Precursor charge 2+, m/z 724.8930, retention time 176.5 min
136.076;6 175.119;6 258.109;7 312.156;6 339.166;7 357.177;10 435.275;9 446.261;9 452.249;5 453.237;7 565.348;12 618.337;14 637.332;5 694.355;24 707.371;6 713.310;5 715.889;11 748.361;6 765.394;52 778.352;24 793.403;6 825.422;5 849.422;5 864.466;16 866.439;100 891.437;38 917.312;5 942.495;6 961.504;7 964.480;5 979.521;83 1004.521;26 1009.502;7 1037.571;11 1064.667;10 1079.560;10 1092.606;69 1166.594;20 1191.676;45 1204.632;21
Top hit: QEVLLTAGSDFLR, confident
Modified residues: none
Molecular formula: C64H105N17O21
Theoretical neutral mass: 1447.7671 Da
Error: +3.0 ppm
Share of listed intensity explained: 62%
Order taken from the database: Q1-E2, S9-D10, F11-L12
Labelled peaks: 175.119 (y1), 258.109 (b2), 339.166 (b3-H2O), 357.177 (b3), 435.275 (y3), 452.249 (b4-H2O), 453.237 (b4-NH3), 637.332 (y5), 694.355 (y6), 715.889 (precursor-H2O++), 748.361 (y7-NH3), 765.394 (y7), 866.439 (y8), 961.504 (y9-H2O), 979.521 (y9), 1092.606 (y10), 1191.676 (y11)

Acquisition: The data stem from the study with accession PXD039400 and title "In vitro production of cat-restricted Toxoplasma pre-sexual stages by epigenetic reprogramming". The study's record names Homo sapiens and Toxoplasma gondii RH. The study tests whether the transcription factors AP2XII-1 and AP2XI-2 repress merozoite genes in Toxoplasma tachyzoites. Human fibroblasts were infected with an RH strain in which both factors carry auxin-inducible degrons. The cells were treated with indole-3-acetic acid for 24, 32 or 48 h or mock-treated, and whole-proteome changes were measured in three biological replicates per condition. The protein sample was treated with trypsin for digestion. Which instrument? Q Exactive HF.